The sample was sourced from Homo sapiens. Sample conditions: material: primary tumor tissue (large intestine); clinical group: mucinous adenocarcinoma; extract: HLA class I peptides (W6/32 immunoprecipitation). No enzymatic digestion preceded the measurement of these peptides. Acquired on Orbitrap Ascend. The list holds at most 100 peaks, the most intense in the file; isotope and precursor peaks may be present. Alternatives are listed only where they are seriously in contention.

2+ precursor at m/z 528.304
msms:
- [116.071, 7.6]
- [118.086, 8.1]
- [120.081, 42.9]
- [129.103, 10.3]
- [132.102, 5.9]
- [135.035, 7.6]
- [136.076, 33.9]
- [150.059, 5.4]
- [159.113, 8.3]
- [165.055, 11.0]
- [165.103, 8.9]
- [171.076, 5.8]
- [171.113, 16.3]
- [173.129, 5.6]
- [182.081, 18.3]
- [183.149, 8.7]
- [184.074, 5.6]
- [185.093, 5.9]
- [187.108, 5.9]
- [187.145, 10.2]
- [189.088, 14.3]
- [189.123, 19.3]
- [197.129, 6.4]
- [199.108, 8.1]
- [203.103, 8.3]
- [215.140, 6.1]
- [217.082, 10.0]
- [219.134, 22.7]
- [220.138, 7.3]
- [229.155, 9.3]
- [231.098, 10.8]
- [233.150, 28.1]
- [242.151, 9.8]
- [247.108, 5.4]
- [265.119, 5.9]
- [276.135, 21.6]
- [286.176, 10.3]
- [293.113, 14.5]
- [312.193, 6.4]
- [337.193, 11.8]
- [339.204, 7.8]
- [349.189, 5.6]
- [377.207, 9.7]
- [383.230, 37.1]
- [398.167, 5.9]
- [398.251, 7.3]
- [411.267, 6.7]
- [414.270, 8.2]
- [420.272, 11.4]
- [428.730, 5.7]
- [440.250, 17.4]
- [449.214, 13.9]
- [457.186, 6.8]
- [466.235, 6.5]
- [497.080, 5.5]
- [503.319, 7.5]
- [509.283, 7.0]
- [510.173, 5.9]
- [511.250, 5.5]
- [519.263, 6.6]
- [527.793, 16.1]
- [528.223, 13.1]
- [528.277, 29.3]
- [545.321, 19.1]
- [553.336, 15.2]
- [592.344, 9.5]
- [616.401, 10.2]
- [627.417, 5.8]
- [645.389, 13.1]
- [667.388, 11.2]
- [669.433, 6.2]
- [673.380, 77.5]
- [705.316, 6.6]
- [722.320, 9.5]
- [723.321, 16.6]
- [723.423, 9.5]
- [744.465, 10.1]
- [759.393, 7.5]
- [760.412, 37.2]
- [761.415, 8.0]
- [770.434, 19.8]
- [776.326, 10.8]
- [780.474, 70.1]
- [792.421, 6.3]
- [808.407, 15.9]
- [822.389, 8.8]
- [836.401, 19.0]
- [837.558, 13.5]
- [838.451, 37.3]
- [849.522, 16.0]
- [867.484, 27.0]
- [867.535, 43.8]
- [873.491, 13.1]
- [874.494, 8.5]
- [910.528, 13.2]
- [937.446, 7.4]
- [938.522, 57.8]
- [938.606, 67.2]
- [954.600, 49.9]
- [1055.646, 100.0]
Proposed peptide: FQLRQPPAV
Confidence: secure, 99%
Molecular formula: C49H78N14O12
Calculated mass: 1054.5924 Da
Intensity explained: 30%
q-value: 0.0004
Order taken from the database: F1-Q2
What each peak is:
118.086,y1
189.123,y2
286.176,y3
383.230,y4
667.388,y6
780.474,y7
276.135,b2
545.321,b4
673.380,b5
337.193,b5++
770.434,b6
867.484,b7
938.522,b8
171.113,y2-H2O
377.207,b6-NH3++
910.528,a8
398.251,QLR internal
120.081,immonium F
Likely co-fragmented peptide: TPLQIKSVVA [z=2] - b2 199.108, b3 312.193, b4 440.250, y5 503.319, b5 553.336, y6 616.401, y7 744.465, b8 867.535, y9 954.600